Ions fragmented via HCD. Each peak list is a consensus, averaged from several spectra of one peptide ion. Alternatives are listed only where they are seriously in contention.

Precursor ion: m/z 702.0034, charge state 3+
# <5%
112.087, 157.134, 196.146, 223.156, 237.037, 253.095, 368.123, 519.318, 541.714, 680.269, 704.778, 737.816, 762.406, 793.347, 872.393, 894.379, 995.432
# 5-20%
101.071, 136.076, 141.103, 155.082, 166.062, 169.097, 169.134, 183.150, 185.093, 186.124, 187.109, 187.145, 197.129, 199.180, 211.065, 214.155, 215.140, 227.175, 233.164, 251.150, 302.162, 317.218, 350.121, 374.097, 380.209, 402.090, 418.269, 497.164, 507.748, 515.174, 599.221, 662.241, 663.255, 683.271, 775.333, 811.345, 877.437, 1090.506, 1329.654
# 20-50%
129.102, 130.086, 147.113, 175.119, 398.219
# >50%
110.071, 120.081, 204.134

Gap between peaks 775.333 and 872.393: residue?
The peaks are 97.060 apart, matching proline (P) with residue mass 97.053.

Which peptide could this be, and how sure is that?
(bz)-FLHC(cam)LPAFHDDQTTLGK, 99%

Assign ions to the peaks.
Q immonium 101.071 | H immonium 110.071 | F immonium 120.081 | y1-H2O+ 129.102 | y1-NH3+ 130.086 | internal PA-CO 141.103 | y1+ 147.113 | internal PA 169.097 | y2-H2O+ 186.124 | y2-NH3+ 187.109 | internal TL-CO 187.145 | internal TL-H2O 197.129 | y2+ 204.134 | internal TL 215.140 | y5-H2O++ 251.150 | internal HD 253.095 | y3+ 317.218 | internal HDD 368.123 | y4+ 418.269 | y9++ 507.748 | y5+ 519.318 | internal PAFHDD 683.271 | y7+ 762.406 | b5+ 775.333 | b12++ 793.347 | b6+ 872.393 | y8+ 877.437 | b14++ 894.379 | b8+ 1090.506 | y12+ 1329.654

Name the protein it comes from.
Ornithine carbamoyltransferase subunit I (argI, P04391), residues 271 to 287 (shared; other genes: 1).